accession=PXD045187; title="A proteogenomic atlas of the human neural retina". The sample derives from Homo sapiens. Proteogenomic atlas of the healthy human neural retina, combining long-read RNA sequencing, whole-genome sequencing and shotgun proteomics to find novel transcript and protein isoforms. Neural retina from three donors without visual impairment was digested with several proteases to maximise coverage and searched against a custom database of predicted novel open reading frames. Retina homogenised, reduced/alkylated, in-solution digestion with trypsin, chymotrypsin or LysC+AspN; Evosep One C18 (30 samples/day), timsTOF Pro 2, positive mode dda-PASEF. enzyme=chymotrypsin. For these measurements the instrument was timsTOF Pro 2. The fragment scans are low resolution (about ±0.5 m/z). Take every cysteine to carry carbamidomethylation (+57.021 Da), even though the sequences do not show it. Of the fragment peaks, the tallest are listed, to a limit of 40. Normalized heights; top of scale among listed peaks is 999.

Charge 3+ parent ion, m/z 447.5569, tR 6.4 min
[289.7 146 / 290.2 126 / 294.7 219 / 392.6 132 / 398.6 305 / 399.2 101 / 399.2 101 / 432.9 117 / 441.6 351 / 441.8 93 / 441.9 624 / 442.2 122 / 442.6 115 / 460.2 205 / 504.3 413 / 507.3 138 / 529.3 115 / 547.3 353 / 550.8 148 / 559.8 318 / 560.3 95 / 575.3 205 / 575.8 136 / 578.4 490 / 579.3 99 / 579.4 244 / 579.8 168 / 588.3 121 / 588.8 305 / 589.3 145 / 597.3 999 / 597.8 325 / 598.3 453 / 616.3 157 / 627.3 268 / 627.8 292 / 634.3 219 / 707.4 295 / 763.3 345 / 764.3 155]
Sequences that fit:
1. SSRESSEARKGF, probability 0.99
Modified residues: none | Formula: C54H89N19O21 | Precursor error: +0.6 ppm | Matched intensity: 37% | Bond coverage: 8 of 11 | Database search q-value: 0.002 | Species: Homo sapiens | Cleavage: one end was not made by the enzyme | Order not shown by the fragments: S2-E4, R9-K10
Peak labels:
- 578.4: y5
- 547.3: b5
- 763.3: b7
- 559.8: b10(2+)
- 707.4: y6
- 627.3: y11(2+)
- 634.3: b6
- 460.2: b4
- 616.3: b6-H2O
- 764.3: b7 M+1
- 550.8: b10-H2O(2+)
- 289.7: y5(2+)
- 507.3: y4
- 588.3: b11(2+)
- 529.3: b5-H2O
- 579.3: y5 M+1